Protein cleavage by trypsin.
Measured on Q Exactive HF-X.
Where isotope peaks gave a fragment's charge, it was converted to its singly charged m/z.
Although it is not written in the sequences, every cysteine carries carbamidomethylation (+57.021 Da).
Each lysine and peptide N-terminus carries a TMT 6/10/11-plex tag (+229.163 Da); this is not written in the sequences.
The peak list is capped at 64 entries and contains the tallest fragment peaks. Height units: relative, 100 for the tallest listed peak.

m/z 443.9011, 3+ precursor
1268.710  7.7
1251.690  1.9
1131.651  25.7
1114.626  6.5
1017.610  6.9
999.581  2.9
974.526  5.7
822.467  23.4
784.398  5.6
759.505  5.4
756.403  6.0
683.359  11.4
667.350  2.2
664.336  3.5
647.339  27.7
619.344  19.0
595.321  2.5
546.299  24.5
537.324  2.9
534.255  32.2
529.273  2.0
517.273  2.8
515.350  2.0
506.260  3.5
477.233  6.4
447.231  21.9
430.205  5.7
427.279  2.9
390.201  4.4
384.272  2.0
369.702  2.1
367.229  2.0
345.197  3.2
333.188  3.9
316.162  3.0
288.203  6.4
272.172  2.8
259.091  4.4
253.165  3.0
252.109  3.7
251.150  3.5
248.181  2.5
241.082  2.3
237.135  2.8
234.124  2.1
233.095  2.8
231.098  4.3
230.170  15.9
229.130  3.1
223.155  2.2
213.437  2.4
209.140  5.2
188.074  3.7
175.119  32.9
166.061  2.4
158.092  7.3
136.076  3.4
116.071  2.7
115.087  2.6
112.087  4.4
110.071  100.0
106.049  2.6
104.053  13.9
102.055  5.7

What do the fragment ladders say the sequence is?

Precursor at m/z 443.9011 and 3+, hence neutral mass 1328.681 Da.

y ions in order from the C-terminus, measured from water plus a proton (19.018):
y1 175.119: +156.101 = R
y3 333.188: +158.069 = a mass that would fit A + S, or G + T
y4 447.231: +114.043 = N
y5 546.299: +99.068 = V
y6 683.359: +137.060 = H
MH+ exceeds the last y ion by 646.33, corresponding to a gap (residues unknown)

b ions read from the N-terminal end; the starting point is a proton (1.007):
b1 390.201: +389.194 = C(+57.02) with the terminal +229.16
b2 477.233: +87.032 = S
b3 534.255: +57.022 = G
b4 647.339: +113.084 = L/I
b5 784.398: +137.059 = H

These steps get as far as CSGLHVN{158.069}R, leaving the gaps open. L is written for L/I.

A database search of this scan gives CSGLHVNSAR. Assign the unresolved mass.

SA accounts for the 158.069 gap (calc. 158.069).
Peptide mass: 1328.682 Da (calculated).

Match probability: 99%
Peak assignments:
110.071	imm H
175.119	y1
534.255	b3
647.339	b4
546.299	y5
447.231	y4
619.344	a4
230.170	intact tag
683.359	y6
158.092	y1-NH3
477.233	b2
756.403	a5
430.205	y4-NH3
784.398	b5
209.140	internal-HV-CO
390.201	b1
112.087	imm R-NH3
333.188	y3
251.150	internal-LH
506.260	a3
229.130	y2-NH3
316.162	y3-NH3
237.135	internal-HV
223.155	internal-LH-CO
529.273	y5-NH3